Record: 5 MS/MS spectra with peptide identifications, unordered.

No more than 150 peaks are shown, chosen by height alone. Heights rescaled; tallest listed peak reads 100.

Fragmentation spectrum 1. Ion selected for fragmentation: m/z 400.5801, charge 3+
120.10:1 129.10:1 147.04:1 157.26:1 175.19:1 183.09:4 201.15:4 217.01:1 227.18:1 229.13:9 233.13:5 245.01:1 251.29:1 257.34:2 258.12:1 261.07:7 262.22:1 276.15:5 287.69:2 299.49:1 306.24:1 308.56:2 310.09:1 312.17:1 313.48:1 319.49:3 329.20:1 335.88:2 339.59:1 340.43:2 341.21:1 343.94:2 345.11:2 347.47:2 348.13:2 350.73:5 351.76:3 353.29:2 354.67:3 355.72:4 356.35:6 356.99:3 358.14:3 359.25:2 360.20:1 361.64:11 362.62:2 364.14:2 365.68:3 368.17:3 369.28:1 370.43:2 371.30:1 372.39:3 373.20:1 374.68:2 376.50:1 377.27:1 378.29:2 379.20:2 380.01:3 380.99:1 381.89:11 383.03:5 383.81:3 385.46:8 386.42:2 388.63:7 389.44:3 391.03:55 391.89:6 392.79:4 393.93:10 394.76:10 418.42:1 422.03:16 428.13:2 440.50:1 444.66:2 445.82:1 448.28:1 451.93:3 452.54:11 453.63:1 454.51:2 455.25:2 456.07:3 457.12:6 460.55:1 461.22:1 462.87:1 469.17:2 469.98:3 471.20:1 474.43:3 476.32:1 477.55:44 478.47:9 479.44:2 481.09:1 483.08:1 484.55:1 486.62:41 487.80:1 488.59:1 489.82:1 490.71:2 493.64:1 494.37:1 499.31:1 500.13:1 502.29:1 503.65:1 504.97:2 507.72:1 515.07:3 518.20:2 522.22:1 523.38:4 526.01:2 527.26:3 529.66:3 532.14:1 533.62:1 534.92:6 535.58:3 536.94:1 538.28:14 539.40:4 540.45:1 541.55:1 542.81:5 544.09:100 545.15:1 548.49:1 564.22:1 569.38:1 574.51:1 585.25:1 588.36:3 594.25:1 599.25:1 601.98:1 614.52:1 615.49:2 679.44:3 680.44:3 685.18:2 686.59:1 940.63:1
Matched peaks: y7++ 393.93, b2 201.15, b9++ 477.55, b2-H2O 183.09, b8-H2O++ 391.03, y2-NH3 or y6+++ 229.13, precursor-H2O+++ 394.76
Possible sequences:
1. EAGRTAVLRVK (90%)
Calculated mass: 1198.7146 Da
Precursor error: +3.2 ppm
Matched intensity: 21%
Bonds covered: 3 of 10
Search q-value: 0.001

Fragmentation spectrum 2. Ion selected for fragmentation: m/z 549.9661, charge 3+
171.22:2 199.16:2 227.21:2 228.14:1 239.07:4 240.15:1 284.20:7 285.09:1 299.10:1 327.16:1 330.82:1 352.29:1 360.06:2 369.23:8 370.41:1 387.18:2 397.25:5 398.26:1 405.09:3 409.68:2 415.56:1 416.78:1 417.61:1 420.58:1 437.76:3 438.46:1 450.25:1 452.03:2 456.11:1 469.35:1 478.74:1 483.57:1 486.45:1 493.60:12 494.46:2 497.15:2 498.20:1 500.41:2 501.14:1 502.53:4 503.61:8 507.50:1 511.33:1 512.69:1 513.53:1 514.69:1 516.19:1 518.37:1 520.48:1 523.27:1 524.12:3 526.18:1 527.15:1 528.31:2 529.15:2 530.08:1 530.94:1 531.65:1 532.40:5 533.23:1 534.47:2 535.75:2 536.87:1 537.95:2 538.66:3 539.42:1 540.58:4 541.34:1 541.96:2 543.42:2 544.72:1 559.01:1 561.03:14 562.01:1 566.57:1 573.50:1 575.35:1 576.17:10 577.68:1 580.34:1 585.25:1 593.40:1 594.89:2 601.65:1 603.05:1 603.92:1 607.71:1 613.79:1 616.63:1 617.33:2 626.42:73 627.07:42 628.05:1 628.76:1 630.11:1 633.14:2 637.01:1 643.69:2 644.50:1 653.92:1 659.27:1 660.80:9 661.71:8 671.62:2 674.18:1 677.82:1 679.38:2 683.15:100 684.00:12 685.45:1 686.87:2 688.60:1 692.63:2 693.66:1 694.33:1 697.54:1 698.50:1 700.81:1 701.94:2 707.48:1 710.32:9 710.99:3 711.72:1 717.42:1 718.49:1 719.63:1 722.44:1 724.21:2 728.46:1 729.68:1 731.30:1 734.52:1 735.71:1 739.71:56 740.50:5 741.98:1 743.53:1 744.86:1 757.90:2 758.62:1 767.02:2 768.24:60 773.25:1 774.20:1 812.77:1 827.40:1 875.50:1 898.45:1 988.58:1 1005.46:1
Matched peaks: y4 532.40, y7++ 437.76, y8++ 503.61, y9++ 561.03, y10++ 626.42, y11++ 683.15, y12++ 739.71, y12+++ 493.60, y13++ 768.24, b2 171.22, b3 284.20, b4 397.25, b5 528.31, y10-H2O++ 617.33, a4 369.23, b4 13C 398.26, y4 13C 533.23
Possible sequences:
1. LGLLMDMTLKDIER (99%)
Calculated mass: 1646.8735 Da
Precursor error: +1.8 ppm
Matched intensity: 59%
Bonds covered: 8 of 13
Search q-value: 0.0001

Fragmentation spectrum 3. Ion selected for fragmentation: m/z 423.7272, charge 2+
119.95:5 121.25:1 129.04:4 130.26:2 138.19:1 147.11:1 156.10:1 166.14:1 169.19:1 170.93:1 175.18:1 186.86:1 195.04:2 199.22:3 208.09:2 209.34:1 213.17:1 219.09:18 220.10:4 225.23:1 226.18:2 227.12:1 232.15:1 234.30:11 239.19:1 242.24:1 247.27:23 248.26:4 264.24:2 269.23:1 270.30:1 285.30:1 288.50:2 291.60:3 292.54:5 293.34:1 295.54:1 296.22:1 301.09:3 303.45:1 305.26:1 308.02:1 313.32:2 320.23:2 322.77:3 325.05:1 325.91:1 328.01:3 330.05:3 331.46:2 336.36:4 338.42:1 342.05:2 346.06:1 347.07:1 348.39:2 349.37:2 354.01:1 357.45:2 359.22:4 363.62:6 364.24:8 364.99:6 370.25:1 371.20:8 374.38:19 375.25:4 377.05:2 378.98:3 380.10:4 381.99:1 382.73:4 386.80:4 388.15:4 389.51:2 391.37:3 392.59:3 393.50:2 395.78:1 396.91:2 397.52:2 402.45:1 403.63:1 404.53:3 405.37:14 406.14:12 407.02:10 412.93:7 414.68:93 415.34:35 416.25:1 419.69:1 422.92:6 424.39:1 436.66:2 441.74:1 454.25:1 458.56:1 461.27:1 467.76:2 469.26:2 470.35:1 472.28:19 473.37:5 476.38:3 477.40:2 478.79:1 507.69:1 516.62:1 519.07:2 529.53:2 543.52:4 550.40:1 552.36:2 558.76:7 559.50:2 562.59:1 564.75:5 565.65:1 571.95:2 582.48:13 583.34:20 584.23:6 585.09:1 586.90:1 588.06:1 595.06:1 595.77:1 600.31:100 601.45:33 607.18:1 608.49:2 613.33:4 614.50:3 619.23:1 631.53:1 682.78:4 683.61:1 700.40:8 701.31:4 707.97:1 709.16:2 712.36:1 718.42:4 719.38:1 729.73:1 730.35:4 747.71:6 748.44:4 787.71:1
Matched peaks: y2 234.30, y3 371.20, y4 472.28, y5 600.31, y6++ 374.38, b2 247.27, b4 476.38, b5 613.33, b6 700.40, y5-H2O 582.48, y5-NH3 583.34, a2 219.09, precursor-H2O++ 414.68, y4 13C 473.37, y5-NH3 13C 584.23, y5 13C 601.45, b6 13C 701.31
Possible sequences:
1. VFQTHSK (99%)
Calculated mass: 845.4396 Da
Precursor error: +0.3 ppm
Matched intensity: 53%
Bonds covered: 6 of 6
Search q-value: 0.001

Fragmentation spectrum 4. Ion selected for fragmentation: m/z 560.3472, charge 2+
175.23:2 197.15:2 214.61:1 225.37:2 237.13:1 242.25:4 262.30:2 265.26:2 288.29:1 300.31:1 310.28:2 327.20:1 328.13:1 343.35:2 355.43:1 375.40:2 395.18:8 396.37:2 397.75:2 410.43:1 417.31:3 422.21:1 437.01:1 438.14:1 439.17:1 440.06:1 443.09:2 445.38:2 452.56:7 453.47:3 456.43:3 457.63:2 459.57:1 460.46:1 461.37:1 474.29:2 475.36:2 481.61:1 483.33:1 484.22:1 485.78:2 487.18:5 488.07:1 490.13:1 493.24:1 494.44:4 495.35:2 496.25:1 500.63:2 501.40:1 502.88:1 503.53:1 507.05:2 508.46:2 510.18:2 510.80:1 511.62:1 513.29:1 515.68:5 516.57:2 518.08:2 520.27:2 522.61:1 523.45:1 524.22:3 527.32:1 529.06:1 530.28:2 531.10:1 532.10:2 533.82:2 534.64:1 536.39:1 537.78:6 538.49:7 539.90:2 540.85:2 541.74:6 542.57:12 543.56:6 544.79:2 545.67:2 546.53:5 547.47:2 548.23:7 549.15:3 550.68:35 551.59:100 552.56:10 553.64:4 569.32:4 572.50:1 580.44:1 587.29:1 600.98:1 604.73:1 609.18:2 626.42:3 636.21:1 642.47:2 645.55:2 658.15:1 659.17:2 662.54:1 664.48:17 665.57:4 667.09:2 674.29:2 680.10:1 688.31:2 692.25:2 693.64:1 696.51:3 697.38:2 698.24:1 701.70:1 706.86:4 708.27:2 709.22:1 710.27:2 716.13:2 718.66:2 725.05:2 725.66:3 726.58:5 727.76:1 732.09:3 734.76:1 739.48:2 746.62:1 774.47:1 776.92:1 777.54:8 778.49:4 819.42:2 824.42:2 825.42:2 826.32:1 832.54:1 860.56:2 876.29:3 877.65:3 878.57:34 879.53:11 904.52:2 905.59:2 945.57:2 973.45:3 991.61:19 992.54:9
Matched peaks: y3 395.18, y4 494.44, y6 664.48, y7 777.54, y8 878.57, y9 991.61, b2 242.25, b4 456.43, b6 626.42, b7 725.66, y8-H2O 860.56, precursor-H2O++ 551.59, y3 13C 396.37, y4 13C 495.35, y6 13C 665.57, y7 13C 778.49, y8 13C 879.53, y9 13C 992.54
Possible sequences:
1. KLTLIGVGYR (99%)
Calculated mass: 1118.6812 Da
Precursor error: -1.2 ppm
Matched intensity: 43%
Bonds covered: 6 of 9
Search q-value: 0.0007

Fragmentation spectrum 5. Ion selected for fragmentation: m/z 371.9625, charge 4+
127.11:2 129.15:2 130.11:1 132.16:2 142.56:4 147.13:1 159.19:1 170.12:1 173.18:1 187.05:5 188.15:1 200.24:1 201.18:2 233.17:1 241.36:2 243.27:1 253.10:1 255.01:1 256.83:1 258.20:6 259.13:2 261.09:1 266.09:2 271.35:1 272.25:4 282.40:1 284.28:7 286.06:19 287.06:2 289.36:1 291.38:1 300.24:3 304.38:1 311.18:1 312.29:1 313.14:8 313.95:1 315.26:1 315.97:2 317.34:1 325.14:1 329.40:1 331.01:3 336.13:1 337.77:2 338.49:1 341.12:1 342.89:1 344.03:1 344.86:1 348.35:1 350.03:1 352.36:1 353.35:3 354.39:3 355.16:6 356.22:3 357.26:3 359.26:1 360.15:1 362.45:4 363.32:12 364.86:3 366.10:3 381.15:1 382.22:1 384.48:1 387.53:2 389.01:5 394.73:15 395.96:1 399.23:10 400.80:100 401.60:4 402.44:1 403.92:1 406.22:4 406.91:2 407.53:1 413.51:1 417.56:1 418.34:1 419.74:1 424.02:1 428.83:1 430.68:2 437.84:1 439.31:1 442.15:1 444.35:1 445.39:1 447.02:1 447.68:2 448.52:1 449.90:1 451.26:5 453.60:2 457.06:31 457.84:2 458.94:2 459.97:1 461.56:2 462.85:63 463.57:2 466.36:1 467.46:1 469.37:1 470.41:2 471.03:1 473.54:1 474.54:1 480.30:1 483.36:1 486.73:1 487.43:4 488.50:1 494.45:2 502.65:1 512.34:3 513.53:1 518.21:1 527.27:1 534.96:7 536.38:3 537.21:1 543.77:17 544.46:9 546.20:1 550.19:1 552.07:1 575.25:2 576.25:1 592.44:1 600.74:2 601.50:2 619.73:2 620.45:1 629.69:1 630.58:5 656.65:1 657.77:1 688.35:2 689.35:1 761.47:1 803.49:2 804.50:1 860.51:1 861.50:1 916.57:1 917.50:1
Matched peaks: y2 284.28, y4 512.34, y5++ 313.14, y7++ 406.22, y9+++ 363.32, y10+++ 400.80, y11+++ 462.85, b2 286.06, b8++ 487.43, y10-H2O+++ 394.73, a2 258.20, y3 or b3 399.23, y9++ or b9++ 543.77, y4 13C 513.53
Possible sequences:
1. VWIFKGEILDHK (99%)
Calculated mass: 1483.8187 Da
Precursor error: +1.5 ppm
Matched intensity: 52%
Bonds covered: 7 of 11
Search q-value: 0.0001

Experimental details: Proteolysis was carried out with trypsin. MS2 resolution: low (0.5 m/z tolerance).